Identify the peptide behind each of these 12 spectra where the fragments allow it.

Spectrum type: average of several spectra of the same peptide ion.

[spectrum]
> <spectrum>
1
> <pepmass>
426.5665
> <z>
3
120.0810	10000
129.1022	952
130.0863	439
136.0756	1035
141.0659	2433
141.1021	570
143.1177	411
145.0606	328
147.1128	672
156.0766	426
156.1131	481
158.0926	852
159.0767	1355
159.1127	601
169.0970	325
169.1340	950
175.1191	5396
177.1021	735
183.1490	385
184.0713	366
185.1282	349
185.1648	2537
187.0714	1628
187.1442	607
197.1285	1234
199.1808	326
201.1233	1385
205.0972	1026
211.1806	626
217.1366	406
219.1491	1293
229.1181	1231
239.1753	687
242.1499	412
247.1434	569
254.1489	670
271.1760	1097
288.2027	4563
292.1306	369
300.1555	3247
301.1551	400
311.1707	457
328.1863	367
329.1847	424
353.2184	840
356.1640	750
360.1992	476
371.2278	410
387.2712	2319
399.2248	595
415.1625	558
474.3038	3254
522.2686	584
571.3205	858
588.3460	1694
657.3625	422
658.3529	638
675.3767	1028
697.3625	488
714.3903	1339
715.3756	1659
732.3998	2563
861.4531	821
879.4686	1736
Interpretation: ADLVFGSNSVLR
ID confidence: very strong, 99%
Marked peaks:
mz,ion
120.0810,immonium F
145.0606,int. GS
158.0926,y_1-NH3
159.0767,a_2
175.1191,y_1
177.1021,int. FG-CO
187.0714,b_2
201.1233,int. DL-CO
205.0972,int. FG
219.1491,int. VF-CO
229.1181,int. DL
247.1434,int. VF
271.1760,y_2-NH3
288.2027,y_2
292.1306,int. FGS
300.1555,b_3
301.1551,int. NSV
328.1863,int. DLV
329.1847,y_6-H2O++
371.2278,a_4
387.2712,y_3
399.2248,b_4
474.3038,y_4
571.3205,y_5-NH3
588.3460,y_5
657.3625,y_6-H2O
658.3529,y_6-NH3
675.3767,y_6
714.3903,y_7-H2O
715.3756,y_7-NH3
732.3998,y_7
861.4531,y_8-H2O
879.4686,y_8

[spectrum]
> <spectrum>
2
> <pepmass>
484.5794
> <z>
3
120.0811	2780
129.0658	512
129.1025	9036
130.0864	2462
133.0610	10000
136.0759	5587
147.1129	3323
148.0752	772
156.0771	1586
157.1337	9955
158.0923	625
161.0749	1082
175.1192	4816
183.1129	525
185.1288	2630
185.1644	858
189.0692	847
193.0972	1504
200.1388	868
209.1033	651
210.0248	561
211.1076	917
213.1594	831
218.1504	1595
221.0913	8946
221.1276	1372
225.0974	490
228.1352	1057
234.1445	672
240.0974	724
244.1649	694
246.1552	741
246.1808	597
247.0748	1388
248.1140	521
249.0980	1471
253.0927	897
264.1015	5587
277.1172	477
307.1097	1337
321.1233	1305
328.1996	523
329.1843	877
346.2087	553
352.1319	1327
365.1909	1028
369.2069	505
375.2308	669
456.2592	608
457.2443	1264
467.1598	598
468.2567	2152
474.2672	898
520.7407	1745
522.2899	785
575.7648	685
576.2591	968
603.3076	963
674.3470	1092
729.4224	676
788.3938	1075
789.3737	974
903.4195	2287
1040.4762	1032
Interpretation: ALVQHNN[Deamidated]AEQQAK
ID confidence: weak, 50%
Alternatives: ALVQHN[Deamidated]NAEQQAK (weak, 50%)
Localization is not certain.
Marked peaks for the leading candidate:
mz,ion
129.1025,y_1-H2O
130.0864,y_1-NH3
147.1129,y_1
157.1337,a_2
185.1288,b_2
200.1388,y_2-H2O
218.1504,y_2
328.1996,y_3-H2O
329.1843,y_3-NH3
346.2087,y_3
365.1909,int. VQH
456.2592,y_4-H2O
457.2443,y_4-NH3
474.2672,y_4
520.7407,y_9++
575.7648,y_10-H2O++
576.2591,y_10-NH3++
603.3076,y_5
674.3470,y_6
789.3737,y_7
903.4195,y_8
1040.4762,y_9

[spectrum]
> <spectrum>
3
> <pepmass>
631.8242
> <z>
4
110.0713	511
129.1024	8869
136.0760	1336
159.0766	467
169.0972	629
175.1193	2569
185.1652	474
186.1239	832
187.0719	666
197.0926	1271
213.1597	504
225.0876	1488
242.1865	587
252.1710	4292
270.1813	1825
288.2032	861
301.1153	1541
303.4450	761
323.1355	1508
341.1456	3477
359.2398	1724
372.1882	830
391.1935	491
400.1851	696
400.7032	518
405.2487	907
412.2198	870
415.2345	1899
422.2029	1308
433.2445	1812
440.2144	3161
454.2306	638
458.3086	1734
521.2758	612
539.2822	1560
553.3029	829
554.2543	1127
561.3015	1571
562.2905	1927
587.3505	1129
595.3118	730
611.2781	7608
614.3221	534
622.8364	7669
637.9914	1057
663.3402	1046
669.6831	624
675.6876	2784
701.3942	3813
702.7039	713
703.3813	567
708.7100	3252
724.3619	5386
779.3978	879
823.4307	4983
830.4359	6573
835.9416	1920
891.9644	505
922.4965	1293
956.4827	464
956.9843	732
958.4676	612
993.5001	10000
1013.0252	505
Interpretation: ADNVVLEN[Deamidated]GGRLDVLTGHTATNTR
ID confidence: moderate, 80%
Alternatives: ADN[Deamidated]VVLENGGRLDVLTGHTATNTR (very weak, 5%)
Localization is not certain.
Marked peaks for the leading candidate:
mz,ion
110.0713,immonium H
159.0766,a_2
175.1193,y_1
187.0719,b_2
301.1153,b_3
372.1882,y_3-H2O
400.1851,b_4
400.7032,y_7++
562.2905,y_5
595.3118,y_17+++
663.3402,y_6
724.3619,b_7-NH3
922.4965,b_18-H2O++
956.9843,y_18++
958.4676,y_9

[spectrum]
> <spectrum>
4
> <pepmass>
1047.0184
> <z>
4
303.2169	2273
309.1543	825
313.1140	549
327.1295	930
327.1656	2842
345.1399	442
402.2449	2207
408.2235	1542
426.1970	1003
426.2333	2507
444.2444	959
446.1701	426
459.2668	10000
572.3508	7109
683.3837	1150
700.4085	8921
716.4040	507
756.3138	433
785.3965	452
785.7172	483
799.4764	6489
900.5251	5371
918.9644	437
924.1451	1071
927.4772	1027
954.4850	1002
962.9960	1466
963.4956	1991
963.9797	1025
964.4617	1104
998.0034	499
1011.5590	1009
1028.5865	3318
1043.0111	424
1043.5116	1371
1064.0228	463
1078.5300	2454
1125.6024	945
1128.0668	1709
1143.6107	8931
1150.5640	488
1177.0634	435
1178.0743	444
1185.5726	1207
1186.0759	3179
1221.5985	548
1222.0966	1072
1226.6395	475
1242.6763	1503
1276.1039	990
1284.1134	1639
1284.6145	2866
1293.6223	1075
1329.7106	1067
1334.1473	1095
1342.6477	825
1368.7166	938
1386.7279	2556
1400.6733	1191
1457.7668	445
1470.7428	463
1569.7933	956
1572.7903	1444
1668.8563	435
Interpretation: AETTPTTVN[Deamidated]GGTVHFKGEVVNAAC[Carbamidomethyl]AVDAGSVDQTVQLGQVR
ID confidence: moderate, 65%
Alternatives: AETTPTTVNGGTVHFKGEVVN[Deamidated]AAC[Carbamidomethyl]AVDAGSVDQTVQLGQVR (very weak, 25%)
Localization is not certain.
Marked peaks for the leading candidate:
mz,ion
327.1295,int. DQT-H2O
345.1399,int. DQT
402.2449,y_3
446.1701,int. C[Carbamidomethyl]AVD
459.2668,y_4
572.3508,y_5
683.3837,y_6-NH3
700.4085,y_6
799.4764,y_7
900.5251,y_8
1011.5590,y_9-NH3
1028.5865,y_9
1125.6024,y_10-H2O
1143.6107,y_10
1242.6763,y_11
1329.7106,y_12
1368.7166,y_13-H2O
1386.7279,y_13
1457.7668,y_14
1569.7933,y_30-NH3++
1572.7903,y_15

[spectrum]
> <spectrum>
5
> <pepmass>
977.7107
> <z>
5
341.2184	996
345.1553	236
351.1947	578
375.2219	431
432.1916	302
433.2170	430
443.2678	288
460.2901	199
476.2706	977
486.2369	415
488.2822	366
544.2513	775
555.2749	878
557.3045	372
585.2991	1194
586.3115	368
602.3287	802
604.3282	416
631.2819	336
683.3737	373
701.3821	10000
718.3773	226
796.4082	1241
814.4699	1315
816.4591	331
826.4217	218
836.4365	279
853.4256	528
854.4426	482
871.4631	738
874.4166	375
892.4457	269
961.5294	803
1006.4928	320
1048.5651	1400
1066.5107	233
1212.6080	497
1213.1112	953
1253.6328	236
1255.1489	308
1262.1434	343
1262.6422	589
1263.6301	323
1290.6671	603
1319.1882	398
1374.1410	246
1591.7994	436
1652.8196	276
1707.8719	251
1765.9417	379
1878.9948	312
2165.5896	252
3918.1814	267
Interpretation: AGLVFNPATPLSYLDYVMDKLDVILLMSVNPGFGGQSFIPQTLDK
ID confidence: strong, 90%
Marked peaks:
mz,ion
341.2184,b_4
351.1947,y_6++
375.2219,y_3
432.1916,int. MSVN
460.2901,a_5
476.2706,y_4
488.2822,b_5
544.2513,int. PGFGGQ
555.2749,int. PQTLD
585.2991,b_6-NH3
586.3115,b_6-NH3 isotope
602.3287,b_6
604.3282,y_5
683.3737,y_6-H2O
701.3821,y_6
796.4082,y_15++
814.4699,y_7
853.4256,y_16++
854.4426,b_9-NH3
871.4631,b_9
961.5294,y_8
1048.5651,y_9
1212.6080,b_22++
1213.1112,b_22++ isotope
1253.6328,b_23-NH3++
1262.1434,b_23++
1262.6422,b_23++ isotope
1290.6671,y_12
1591.7994,y_15

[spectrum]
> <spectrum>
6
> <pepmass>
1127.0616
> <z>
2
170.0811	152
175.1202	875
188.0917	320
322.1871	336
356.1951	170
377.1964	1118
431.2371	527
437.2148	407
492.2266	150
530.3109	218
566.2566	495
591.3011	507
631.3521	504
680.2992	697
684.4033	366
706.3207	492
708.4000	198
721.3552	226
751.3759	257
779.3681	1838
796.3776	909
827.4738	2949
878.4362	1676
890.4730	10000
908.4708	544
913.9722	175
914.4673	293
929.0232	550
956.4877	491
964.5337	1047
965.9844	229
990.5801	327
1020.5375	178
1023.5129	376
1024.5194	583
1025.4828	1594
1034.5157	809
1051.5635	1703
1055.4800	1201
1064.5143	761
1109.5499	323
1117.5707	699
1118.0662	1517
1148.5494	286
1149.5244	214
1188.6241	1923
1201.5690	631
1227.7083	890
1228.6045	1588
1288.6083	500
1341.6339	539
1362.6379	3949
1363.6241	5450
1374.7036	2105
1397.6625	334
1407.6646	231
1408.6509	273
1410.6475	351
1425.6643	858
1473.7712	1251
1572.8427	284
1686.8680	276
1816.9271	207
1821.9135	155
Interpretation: ALHDEN[Deamidated]VVWHSHPVTVQQR
ID confidence: very strong, 99%
Marked peaks:
mz,ion
175.1202,y_1
322.1871,b_3
356.1951,int. VQQ
431.2371,y_3
437.2148,b_4
566.2566,b_5
631.3521,y_5
827.4738,y_7
964.5337,y_8
1051.5635,y_9
1118.0662,precursor-H2O++
1188.6241,y_10
1374.7036,y_11
1408.6509,b_12-H2O
1473.7712,y_12
1572.8427,y_13

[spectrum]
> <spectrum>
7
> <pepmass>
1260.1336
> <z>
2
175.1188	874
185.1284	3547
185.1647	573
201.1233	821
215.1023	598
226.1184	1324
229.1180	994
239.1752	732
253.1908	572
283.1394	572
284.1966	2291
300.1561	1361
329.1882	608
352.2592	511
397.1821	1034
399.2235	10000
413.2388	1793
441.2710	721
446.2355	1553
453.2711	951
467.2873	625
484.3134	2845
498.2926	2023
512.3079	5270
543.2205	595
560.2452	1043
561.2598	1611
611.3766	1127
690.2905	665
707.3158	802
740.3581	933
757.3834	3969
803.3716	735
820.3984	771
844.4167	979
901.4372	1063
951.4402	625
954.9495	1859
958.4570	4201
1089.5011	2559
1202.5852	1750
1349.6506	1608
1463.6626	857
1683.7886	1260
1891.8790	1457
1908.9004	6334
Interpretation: ALVDIVPQGNYFLMGGSPVDNNAK
ID confidence: very strong, 99%
Marked peaks:
mz,ion
185.1284,b_2
201.1233,y_2-NH3
215.1023,int. VD
226.1184,int. PQ
229.1180,int. DI
283.1394,int. PQG
284.1966,b_3
397.1821,int. PQGN
399.2235,b_4
441.2710,int. LVDI
446.2355,y_4
484.3134,a_5
512.3079,b_5
560.2452,int. PQGNY
561.2598,y_5
611.3766,b_6
707.3158,int. PQGNYF
740.3581,y_7-NH3
757.3834,y_7
844.4167,y_8
901.4372,y_9
954.9495,y_18++
958.4570,y_10
1089.5011,y_11
1202.5852,y_12
1349.6506,y_13
1683.7886,y_16
1891.8790,y_18-NH3
1908.9004,y_18

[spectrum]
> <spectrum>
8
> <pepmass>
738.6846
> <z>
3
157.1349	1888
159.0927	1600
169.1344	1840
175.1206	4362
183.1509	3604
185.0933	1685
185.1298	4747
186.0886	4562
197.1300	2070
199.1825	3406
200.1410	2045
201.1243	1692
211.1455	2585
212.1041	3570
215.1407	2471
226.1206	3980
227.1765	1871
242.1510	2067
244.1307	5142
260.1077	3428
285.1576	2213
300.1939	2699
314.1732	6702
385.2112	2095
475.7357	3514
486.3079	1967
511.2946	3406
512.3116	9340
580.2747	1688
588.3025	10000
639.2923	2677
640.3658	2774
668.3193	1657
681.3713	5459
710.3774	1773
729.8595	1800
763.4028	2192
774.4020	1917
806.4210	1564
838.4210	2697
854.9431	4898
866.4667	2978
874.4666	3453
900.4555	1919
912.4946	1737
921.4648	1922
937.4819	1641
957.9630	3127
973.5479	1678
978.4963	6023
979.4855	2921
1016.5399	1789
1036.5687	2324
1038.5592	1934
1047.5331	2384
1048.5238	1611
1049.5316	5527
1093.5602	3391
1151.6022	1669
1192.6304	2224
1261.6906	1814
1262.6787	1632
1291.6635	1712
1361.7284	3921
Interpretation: AGMMN[Deamidated]PSYPLNYMEKPLTR
ID confidence: strong, 90%
Marked peaks:
mz,ion
175.1206,y_1
260.1077,b_3
486.3079,y_4
681.3713,y_11++
806.4210,y_13++
854.9431,y_14++
1151.6022,y_9
1361.7284,y_11

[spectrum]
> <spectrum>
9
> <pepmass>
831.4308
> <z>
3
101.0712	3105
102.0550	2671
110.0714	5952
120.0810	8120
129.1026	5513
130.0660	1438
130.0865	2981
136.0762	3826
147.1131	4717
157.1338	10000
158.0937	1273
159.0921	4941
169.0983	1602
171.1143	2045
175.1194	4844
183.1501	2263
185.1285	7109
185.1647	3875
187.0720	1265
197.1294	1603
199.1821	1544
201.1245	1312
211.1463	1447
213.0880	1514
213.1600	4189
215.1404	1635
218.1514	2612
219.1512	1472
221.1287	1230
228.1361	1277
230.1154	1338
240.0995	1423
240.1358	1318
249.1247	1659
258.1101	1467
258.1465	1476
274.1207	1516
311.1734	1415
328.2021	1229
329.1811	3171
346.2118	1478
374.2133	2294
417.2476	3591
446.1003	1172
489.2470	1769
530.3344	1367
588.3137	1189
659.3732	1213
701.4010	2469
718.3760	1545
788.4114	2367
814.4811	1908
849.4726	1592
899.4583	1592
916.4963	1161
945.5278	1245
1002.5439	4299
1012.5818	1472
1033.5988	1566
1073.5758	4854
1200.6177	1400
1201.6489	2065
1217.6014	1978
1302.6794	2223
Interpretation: ALLTNVHGLNLEN[Deamidated]WQEELAQAK
ID confidence: strong, 95%
Marked peaks:
mz,ion
101.0712,immonium Q
102.0550,immonium E
110.0714,immonium H
129.1026,y_1-H2O
130.0865,y_1-NH3
147.1131,y_1
157.1338,a_2
159.0921,immonium W
185.1285,b_2
201.1245,y_2-NH3
218.1514,y_2
328.2021,y_3-H2O
329.1811,y_3-NH3
346.2118,y_3
417.2476,y_4
530.3344,y_5
659.3732,y_6
788.4114,y_7
899.4583,y_8-NH3
916.4963,y_8
1033.5988,b_10
1217.6014,y_10

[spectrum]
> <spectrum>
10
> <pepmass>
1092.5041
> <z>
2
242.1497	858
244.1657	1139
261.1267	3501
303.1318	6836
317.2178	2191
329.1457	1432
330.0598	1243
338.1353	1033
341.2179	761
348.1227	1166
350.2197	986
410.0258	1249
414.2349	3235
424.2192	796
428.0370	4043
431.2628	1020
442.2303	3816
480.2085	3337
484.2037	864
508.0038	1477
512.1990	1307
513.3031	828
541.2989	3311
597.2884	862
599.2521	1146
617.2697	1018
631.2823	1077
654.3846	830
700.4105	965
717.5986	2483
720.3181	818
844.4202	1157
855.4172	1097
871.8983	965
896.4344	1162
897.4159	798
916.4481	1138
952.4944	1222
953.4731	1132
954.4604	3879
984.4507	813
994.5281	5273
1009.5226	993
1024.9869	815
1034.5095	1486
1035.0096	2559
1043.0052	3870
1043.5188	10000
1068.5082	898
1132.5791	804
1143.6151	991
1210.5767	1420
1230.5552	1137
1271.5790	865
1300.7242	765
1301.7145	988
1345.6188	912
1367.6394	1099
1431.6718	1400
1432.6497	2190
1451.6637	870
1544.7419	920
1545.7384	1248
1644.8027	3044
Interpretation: AEAGIVIS[Phospho]ASHNPFYDN[Deamidated]GIK
ID confidence: strong, 90%
Marked peaks:
mz,ion
242.1497,int. AGI
317.2178,y_3
329.1457,b_4
341.2179,int. AGIV
414.2349,y_4-H2O
424.2192,b_5-H2O
442.2303,b_5
513.3031,a_6
541.2989,b_6
654.3846,b_7
871.8983,y_15++
954.4604,y_8
1043.5188,precursor-H3PO4++
1068.5082,y_9
1132.5791,b_12-H3PO4
1230.5552,b_12
1345.6188,y_12-H2O
1432.6497,y_13-H3PO4
1545.7384,y_14-H3PO4
1644.8027,y_15-H3PO4

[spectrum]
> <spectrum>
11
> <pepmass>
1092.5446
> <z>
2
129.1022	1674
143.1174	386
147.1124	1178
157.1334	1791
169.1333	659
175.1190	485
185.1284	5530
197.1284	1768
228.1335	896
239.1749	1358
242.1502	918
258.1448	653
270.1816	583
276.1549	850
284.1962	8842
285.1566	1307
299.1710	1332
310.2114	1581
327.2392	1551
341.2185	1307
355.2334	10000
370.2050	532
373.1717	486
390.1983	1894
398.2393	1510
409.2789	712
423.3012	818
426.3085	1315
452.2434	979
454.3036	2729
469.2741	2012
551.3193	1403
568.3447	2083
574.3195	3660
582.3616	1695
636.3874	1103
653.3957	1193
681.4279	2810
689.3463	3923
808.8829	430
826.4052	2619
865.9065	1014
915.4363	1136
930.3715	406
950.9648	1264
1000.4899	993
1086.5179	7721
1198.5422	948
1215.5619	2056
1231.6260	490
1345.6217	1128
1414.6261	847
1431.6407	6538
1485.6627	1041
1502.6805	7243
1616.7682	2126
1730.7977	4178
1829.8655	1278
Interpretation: ALVAVN[Deamidated]LASEEPYHN[Deamidated]ALNEK
ID confidence: very strong, 99%
Marked peaks:
mz,ion
129.1022,y_1-H2O
147.1124,y_1
157.1334,a_2
185.1284,b_2
228.1335,int. LN
258.1448,y_2-H2O
270.1816,int. VAV
276.1549,y_2
284.1962,b_3
299.1710,int. ALN
327.2392,a_4
355.2334,b_4
373.1717,y_3-NH3
390.1983,y_3
426.3085,a_5
454.3036,b_5
551.3193,b_6-H2O
574.3195,y_5
689.3463,y_6
826.4052,y_7
865.9065,y_15++
915.4363,y_16++
950.9648,y_17++
1000.4899,y_18++
1086.5179,y_9
1198.5422,y_10-NH3
1215.5619,y_10
1414.6261,y_12-NH3
1431.6407,y_12
1485.6627,y_13-NH3
1502.6805,y_13
1730.7977,y_15
1829.8655,y_16

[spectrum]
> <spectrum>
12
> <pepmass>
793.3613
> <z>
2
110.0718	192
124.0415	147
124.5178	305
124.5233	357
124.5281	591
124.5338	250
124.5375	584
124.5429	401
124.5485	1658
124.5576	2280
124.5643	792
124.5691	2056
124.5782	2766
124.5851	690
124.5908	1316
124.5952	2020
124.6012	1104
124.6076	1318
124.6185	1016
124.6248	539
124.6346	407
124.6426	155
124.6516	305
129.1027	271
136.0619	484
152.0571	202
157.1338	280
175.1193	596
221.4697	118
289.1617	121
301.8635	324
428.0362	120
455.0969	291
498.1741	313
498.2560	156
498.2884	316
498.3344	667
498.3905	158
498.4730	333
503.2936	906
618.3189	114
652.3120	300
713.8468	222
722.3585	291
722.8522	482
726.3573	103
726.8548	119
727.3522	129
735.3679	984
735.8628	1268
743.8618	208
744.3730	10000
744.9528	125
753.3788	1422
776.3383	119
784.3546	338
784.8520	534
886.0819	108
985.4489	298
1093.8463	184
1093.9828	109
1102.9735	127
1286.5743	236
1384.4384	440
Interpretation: ALSNNMT[Phospho]RDTLNR
ID confidence: moderate, 70%
Alternatives: ALS[Phospho]NNMTRDTLNR (very weak, 20%)
Localization is not certain.
Marked peaks for the leading candidate:
mz,ion
157.1338,a_2
175.1193,y_1
289.1617,y_2
503.2936,y_4
618.3189,y_5
652.3120,y_11-H3PO4++
744.3730,precursor-H3PO4++
784.3546,precursor-H2O++
784.8520,precursor-NH3++
985.4489,b_9-H3PO4

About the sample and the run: Biological source: Escherichia coli. Fragmentation: HCD.